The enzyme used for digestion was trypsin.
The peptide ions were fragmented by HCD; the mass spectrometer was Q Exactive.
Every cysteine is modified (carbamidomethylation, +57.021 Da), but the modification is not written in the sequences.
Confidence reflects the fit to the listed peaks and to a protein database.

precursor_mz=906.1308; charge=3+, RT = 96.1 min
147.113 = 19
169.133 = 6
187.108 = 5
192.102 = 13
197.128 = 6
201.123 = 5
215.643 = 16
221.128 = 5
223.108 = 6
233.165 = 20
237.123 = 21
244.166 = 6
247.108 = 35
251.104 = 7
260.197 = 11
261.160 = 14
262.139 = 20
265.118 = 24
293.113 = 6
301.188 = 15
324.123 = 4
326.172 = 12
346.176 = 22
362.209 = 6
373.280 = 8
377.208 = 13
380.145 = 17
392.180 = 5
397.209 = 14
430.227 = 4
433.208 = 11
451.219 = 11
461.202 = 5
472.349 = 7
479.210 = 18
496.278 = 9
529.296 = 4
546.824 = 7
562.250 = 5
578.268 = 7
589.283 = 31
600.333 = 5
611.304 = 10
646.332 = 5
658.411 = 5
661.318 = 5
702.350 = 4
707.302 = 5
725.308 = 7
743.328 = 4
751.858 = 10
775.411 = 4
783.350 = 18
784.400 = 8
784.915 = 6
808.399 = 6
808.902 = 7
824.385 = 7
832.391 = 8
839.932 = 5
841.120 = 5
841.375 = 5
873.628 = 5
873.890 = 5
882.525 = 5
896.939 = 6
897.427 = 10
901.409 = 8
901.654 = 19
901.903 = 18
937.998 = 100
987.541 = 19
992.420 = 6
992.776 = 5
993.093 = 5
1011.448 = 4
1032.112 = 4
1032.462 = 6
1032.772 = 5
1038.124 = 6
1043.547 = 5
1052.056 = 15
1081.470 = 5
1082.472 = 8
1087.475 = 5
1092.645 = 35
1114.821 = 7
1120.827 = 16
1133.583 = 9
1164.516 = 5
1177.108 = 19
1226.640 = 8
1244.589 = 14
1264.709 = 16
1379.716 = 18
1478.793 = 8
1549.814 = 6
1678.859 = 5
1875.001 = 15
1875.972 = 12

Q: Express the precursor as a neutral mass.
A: From (m/z − 1.00728) × 3 we get 2715.371 Da.

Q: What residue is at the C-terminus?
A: K, that is, lysine.

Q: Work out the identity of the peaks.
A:
  147.113 y1
  169.133 int VP-28
  187.108 int VS
  197.128 int VP
  201.123 int TV
  223.108 int SY-28
  237.123 a2
  247.108 b2-18
  251.104 int SY
  260.197 y2
  265.118 b2
  293.113 int YE
  326.172 int EVP
  346.176 b3-18
  373.280 y3
  380.145 int SYE
  392.180 int YEV
  397.209 int PVEA
  433.208 b4-18
  451.219 b4
  472.349 y4
  479.210 int VSYE
  496.278 int PVEAV
  546.824 y10^2+
  611.304 int PVEAVD
  658.411 y6
  725.308 b6-18
  743.328 b6
  775.411 y15^2+
  824.385 b7-18
  839.932 y16^2+
  937.998 y18^2+
  987.541 y19^2+
  1043.547 y20-17^2+
  1052.056 y20^2+
  1092.645 y10
  1133.583 y21^2+
  1177.108 y22^2+
  1226.640 y23^2+
  1264.709 y12
  1379.716 y13
  1478.793 y14
  1549.814 y15
  1678.859 y16
  1875.001 y18

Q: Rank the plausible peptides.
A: YTVSYEVPVEAVDGDPLSHADVIIK (prob. 99%)